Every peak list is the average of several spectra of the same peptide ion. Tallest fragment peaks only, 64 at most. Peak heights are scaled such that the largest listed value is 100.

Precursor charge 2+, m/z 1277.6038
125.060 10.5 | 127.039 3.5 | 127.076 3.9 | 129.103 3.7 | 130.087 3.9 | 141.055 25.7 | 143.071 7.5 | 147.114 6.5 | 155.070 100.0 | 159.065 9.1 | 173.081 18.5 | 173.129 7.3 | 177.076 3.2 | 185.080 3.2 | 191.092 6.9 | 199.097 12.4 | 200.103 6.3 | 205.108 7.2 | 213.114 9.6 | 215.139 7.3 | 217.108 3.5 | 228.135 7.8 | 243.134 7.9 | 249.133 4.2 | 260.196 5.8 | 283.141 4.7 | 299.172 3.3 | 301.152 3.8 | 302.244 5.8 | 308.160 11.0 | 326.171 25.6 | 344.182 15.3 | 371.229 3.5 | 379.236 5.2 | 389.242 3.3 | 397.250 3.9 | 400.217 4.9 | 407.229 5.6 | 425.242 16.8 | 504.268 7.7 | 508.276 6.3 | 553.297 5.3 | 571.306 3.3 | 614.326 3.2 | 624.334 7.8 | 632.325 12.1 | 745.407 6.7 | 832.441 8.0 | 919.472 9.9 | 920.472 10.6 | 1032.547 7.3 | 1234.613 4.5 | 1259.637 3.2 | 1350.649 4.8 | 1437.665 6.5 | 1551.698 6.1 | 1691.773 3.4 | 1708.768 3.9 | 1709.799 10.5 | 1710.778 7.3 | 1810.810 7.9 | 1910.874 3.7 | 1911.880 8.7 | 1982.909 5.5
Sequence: ELTVQAST[+15.9949]GTNSDSDLSSIQDEIK
Match probability: 99%
PTMs: oxidation on T8; Theoretical neutral mass: 2553.1930 Da; Intensity explained: 35%
Fragment assignments:
  326.171 b3-H2O
  425.242 b4-H2O
  344.182 b3
  632.325 y5
  920.472 y8 iso1
  919.472 y8
  832.441 y7
  243.134 b2
  624.334 b6-H2O
  504.268 y4
  1032.547 y9
  215.139 a2
  745.407 y6
  147.114 y1
  260.196 y2
  553.297 b5-H2O
  400.217 internal TVQA
  1234.613 y11
  1708.768 y16
  130.087 y1-NH3
  129.103 y1-H2O
  371.229 y3-H2O
  1691.773 y16-NH3
  571.306 b5
  389.242 y3
  299.172 internal VQA

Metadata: Organism: Escherichia coli. Fragment ions were generated by HCD.